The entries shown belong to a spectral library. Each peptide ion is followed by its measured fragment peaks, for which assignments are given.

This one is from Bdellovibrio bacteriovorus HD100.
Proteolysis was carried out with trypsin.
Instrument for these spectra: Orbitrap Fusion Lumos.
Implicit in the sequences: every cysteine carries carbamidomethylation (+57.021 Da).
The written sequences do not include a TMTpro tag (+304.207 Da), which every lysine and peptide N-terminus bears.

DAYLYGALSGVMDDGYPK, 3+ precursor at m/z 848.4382
136.075;11 Y immonium
210.478;1
211.690;2
221.092;4 YG internal
226.811;10
226.827;32
230.169;3
244.128;2 SGV internal
247.074;2 MD internal
274.690;5 y2 2+
292.129;3 YGA internal
305.215;3 tag ion
319.208;2
329.219;2
347.652;2
362.103;2 MDD internal
365.113;2
374.920;2
384.217;5
388.286;3
419.121;2 MDDG internal
420.241;5 b1
451.319;13 y1
465.748;15
491.278;5 b2
493.755;2
494.257;39
529.775;16
532.344;2
547.370;5
548.371;100 y2
554.192;2
586.318;5
626.346;2 a3
629.836;2
640.335;2
654.340;23 b3
711.438;4 y3
716.460;4
739.425;2 a4
745.345;2
749.413;3 b4-H2O
761.421;2
767.424;47 b4
769.453;2
883.484;4 y5
902.494;2 a5
930.489;15 b5
934.035;2
987.512;12 b6
998.513;6 y6
1030.551;4 a7
1058.544;27 b7
1129.550;7 y7
1171.624;10 b8
1259.667;2
1297.679;2 b10-H2O
1315.674;2 b10
1495.227;2
2176.938;2
2342.474;2
2342.922;2
Confidence: almost certain, 99%

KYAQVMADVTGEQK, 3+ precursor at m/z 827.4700
202.845;6
226.810;17
226.826;100
230.170;39
305.214;24 tag ion
323.226;7
388.286;11
418.299;12
430.163;8
436.254;18
451.320;68 y1
477.087;7
483.669;7
486.312;7 b3 2+
523.285;10
547.340;11
550.340;32 b4 2+
564.401;32
579.377;15 y2
599.876;32 b5 2+
624.278;7
630.140;8
637.327;18
665.397;17 b6 2+
677.490;11
692.370;9
700.916;11 b7 2+
745.469;11
758.426;59 b8 2+
765.442;30 y4
773.484;9
794.466;9
818.989;14
819.478;28
821.466;9 precursor-H2O 3+
850.443;16
866.491;25 y5
912.516;7
919.591;11
921.022;11
950.498;10
965.548;7
978.497;22
1032.575;12
1080.587;9 y7
1091.587;23
1151.624;9 y8
1152.619;11 y8 isotope
1160.641;34
1161.122;26
1162.613;18
1163.629;29
1164.146;20
1204.665;20
1219.732;9
1425.820;17
1493.858;36
1494.839;14
1495.842;16
1496.848;34
1497.856;52
2159.092;10
2168.165;10
Confidence: almost certain, 99%